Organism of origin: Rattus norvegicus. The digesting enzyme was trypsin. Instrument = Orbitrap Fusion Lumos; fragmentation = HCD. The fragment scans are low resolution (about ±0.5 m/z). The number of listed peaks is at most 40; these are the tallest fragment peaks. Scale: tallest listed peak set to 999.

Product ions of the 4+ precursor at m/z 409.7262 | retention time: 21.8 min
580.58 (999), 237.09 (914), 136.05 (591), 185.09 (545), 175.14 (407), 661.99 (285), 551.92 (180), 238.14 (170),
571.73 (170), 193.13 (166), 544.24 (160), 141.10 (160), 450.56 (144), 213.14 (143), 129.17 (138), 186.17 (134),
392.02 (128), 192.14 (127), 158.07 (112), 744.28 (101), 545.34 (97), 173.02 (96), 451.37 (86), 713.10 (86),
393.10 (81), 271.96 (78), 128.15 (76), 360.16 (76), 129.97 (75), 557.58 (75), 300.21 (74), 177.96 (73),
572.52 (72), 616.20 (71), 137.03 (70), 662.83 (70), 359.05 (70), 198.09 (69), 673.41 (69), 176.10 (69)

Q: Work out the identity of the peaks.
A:
- y1, 175.14
- y2, 360.16
- y3++, 237.09
- y4, 544.24
- y5, 673.41
- y6, 744.28
- y7++, 450.56
- y9++, 551.92
- y10++, 580.58
- y11++, 661.99
- b2, 213.14
- y1-NH3, 158.07
- a2, 185.09
- Imm-Y, 136.05

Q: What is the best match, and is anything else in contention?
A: LVTYGSDRAEALK[+57.0215]R (prob. 0.90)

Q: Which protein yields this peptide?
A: Propionyl-CoA carboxylase alpha chain, mitochondrial (Pcca, P14882), residues 461 to 474.

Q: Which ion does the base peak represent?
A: m/z 580.58 is labelled y10++, which refers to the last 10 residues (GSDRAEALKR), charge 2+.

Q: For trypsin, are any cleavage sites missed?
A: 1, C-terminal to R8.